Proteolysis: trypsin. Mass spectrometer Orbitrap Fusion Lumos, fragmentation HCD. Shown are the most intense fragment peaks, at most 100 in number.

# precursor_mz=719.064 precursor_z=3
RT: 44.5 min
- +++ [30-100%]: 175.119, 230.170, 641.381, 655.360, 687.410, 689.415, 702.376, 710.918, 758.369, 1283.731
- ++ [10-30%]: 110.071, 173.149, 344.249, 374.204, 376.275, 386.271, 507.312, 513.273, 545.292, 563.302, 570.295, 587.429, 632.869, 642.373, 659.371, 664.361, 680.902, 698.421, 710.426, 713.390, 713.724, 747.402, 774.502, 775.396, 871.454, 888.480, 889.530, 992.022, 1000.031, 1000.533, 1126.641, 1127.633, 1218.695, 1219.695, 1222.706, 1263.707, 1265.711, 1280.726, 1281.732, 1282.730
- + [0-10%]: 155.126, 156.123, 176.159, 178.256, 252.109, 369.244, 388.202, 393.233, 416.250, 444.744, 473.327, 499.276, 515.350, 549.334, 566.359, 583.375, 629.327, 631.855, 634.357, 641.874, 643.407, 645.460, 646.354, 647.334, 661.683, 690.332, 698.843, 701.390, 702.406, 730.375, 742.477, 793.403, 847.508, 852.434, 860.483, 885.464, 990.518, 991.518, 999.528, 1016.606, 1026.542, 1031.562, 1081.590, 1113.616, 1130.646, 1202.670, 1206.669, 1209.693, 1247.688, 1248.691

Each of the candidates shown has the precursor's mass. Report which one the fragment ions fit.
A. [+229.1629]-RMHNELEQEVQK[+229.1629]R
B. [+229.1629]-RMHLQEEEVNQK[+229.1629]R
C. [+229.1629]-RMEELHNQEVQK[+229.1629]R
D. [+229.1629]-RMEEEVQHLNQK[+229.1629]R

[+229.1629]-RMEELHNQEVQK[+229.1629]R, option C.

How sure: 0.99
Annotated peaks: imm H (110.071) | y1+ (175.119) | cleaved tag (230.170) | b1+ (386.271) | b4++ (388.202) | b5++ (444.744) | b6++ (513.273) | y2-NH3+ (515.350) | b7++ (570.295) | b3-NH3+ (629.327) | y8++ (634.357) | y3-NH3+ (643.407) | b3+ (646.354) | b9-NH3++ (690.332) | b9++ (698.843) | parent-NH3+++ (713.390) | parent-NH3+++ iso1 (713.724) | y4-NH3+ (742.477) | a4+ (747.402) | b4-NH3+ (758.369) | b4+ (775.396) | a5+ (860.483) | b5-NH3+ (871.454) | y12++ (885.464) | b5+ (888.480) | y6+ (1016.606) | y7-NH3+ (1113.616) | y7+ (1130.646)